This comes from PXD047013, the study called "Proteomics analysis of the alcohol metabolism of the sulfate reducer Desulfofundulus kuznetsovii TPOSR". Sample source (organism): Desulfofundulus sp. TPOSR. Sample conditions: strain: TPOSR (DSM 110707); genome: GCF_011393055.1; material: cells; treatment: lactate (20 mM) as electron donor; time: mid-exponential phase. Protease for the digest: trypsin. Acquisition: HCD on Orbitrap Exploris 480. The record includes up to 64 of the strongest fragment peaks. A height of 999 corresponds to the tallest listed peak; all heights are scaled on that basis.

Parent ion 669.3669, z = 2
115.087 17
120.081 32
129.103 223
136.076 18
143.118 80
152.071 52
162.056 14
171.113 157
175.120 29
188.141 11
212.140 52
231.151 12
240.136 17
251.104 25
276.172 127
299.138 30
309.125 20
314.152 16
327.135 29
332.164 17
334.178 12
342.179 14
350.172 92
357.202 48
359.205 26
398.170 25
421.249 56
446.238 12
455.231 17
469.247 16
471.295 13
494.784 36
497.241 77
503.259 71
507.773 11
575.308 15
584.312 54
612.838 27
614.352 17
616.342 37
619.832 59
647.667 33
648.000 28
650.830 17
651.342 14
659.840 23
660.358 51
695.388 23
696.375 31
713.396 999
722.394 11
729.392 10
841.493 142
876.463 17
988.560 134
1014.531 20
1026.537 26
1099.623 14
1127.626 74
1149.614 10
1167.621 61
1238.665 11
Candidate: unassigned
Neutral mass: 1336.719 Da